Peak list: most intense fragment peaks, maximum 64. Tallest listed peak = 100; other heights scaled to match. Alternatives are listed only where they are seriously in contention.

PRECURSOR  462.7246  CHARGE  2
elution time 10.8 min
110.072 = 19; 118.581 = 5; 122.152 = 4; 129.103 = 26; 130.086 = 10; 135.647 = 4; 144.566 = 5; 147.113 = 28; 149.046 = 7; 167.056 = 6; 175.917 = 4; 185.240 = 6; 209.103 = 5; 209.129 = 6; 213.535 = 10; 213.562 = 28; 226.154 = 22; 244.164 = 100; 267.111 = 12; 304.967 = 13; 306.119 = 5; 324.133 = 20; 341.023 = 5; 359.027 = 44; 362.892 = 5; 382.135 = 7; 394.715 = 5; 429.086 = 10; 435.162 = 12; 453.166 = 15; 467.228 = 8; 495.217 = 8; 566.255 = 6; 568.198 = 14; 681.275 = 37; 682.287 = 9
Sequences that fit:
#1 IDEHADPK (confidence 0.99)
Monoisotopic mass: 923.4349 Da
Matched intensity: 49%
Bond coverage: 4 of 7
From protein: PspA protein (pspA, P9WHP5)
Organism: Mycobacterium tuberculosis
Observed mass: 923.435 Da
Annotation: 244.164 y2+; 681.275 b6+; 147.113 y1+; 129.103 y1-H2O+; 226.154 y2-H2O+; 110.072 Imm-H; 130.086 y1-NH3+; 495.217 b4+; 382.135 int(DEH); 566.255 b5+

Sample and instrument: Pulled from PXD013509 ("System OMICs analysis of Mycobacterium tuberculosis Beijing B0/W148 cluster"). The sample originates from Mycobacterium tuberculosis. Proteogenomic and multi-omics characterisation of Mycobacterium tuberculosis strain RUS_B0, a representative of the Beijing B0/W148 cluster, compared with reference strain H37Rv. Label-free proteomics of cultured cells was combined with genome and RNA-seq data to find expression differences, correct gene start sites and identify new genes; the H37Rv proteome came from a separate dataset. Recorded for this sample: material: cells; medium: Middlebrook 7H9 with OADC; extract: whole-cell lysate, in-gel trypsin digest. The proteins underwent trypsin digestion. Spectra were acquired on Q Exactive.